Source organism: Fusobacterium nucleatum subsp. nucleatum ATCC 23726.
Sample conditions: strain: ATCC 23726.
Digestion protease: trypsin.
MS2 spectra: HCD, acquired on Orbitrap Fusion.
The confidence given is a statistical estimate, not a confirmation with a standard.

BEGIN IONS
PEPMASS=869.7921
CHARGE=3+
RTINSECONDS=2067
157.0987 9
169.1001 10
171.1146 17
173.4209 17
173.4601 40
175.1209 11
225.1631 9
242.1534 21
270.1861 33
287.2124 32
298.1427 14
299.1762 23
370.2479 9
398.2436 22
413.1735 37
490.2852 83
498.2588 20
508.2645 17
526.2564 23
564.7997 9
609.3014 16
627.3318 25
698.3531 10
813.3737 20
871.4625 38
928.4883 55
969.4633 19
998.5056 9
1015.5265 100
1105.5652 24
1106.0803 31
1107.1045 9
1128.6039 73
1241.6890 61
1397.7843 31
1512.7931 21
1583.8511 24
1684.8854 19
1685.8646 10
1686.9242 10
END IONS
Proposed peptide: VGLQPAEDLTADGVIISGPFHPAFR (99%)
PTMs: none; Formula: C119H183N31O35; Mass error: +2.0 ppm; Intensity explained: 77%; From protein: Radical SAM domain protein (HMPREF0397_0807, D5RC72)
Annotation:
b2 157.0987
int(PA) 169.1001
int(GL) 171.1146
y1 175.1209
int(LQ) 242.1534
b3 270.1861
int(PAE) 298.1427
int(GLQ) 299.1762
a4 370.2479
b4 398.2436
int(PAED) 413.1735
y4 490.2852
y9^2+ 508.2645
int(PAEDL) 526.2564
y10^2+ 564.7997
y5 627.3318
y7 871.4625
y8 928.4883
y9-17 998.5056
y9 1015.5265
y21^2+ 1105.5652
y10 1128.6039
y11 1241.6890
y13 1397.7843
y14 1512.7931
y15 1583.8511
y16 1684.8854